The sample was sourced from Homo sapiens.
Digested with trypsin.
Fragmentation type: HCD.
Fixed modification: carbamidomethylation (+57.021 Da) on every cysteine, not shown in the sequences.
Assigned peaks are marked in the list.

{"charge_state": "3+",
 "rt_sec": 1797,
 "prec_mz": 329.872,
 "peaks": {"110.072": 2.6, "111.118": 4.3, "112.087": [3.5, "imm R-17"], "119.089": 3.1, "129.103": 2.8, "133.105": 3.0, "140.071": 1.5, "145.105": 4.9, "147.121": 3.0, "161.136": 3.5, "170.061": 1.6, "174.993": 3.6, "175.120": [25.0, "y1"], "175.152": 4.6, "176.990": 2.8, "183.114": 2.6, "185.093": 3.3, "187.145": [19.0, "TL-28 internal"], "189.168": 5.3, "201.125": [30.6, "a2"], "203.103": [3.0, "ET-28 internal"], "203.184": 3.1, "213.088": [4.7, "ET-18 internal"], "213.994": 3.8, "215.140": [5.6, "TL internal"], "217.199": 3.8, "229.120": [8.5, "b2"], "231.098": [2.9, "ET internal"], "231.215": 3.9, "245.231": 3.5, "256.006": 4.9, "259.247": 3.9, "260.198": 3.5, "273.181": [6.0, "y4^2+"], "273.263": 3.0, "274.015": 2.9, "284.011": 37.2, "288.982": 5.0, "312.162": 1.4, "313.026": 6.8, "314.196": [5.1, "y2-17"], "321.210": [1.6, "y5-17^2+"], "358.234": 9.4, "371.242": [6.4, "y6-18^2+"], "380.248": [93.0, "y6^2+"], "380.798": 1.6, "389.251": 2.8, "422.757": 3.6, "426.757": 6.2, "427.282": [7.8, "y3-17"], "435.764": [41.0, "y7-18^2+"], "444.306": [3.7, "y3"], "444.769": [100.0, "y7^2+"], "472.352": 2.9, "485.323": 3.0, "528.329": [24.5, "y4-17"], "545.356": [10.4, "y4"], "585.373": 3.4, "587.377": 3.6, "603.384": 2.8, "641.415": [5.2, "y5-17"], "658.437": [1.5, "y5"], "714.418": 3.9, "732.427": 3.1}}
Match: VETLTIRR
Assignment confidence: 0.99
Modifications: none; Calculated monoisotopic mass: 986.5873 Da; Share of listed intensity explained: 69%; Backbone bonds with an ion: 6 of 7; Source protein: Toll-like receptor 2 (TLR2, O60603); Residues: 309-316; Precursor neutral mass: 986.594 Da; Residues the ladder does not order: I6-R7